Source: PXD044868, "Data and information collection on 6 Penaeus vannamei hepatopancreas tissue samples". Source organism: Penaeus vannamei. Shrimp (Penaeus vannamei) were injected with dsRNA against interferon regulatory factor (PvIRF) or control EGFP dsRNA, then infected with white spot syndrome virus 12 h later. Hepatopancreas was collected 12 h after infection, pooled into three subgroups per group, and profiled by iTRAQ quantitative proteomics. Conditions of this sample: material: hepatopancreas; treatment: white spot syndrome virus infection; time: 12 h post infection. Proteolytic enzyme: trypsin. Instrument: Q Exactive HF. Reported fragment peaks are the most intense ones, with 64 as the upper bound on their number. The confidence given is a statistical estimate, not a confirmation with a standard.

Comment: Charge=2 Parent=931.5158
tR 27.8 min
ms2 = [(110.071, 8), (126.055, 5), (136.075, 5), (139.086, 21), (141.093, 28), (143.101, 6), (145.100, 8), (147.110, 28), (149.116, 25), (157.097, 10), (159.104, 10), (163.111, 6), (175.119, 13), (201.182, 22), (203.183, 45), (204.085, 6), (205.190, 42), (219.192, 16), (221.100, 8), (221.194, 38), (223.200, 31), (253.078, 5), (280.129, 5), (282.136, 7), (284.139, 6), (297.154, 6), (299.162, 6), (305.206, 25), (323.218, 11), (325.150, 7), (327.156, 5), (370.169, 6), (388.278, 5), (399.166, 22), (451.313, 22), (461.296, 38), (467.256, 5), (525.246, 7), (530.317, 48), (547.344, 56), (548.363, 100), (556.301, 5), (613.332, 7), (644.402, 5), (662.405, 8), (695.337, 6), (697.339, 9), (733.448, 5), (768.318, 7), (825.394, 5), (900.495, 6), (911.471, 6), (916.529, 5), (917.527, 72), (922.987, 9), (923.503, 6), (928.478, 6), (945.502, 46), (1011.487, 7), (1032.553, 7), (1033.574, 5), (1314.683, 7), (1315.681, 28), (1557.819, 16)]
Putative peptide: NK(+304.21)PWDPSANPK(+304.21), 99%
Mods: an iTRAQ 8-plex tag on K2 and an iTRAQ 8-plex tag on K11
Theoretical neutral mass: 1861.0308 Da
Mass error: -7.4 ppm
Backbone bonds with an ion: 8 of 10
Precursor neutral mass: 1861.017 Da
Residues the ladder does not order: N1-K2, P6-S7
Fragment annotation: 370.17 = PSAN internal, 451.31 = y1, 530.32 = b2-NH3, 547.34 = b2, 548.36 = y2, 644.40 = b3, 662.41 = y3, 733.45 = y4, 900.50 = y6-NH3, 917.53 = y6, 922.99 = precursor-NH3²⁺, 928.48 = b5-NH3, 945.50 = b5, 1032.55 = y7, 1315.68 = y9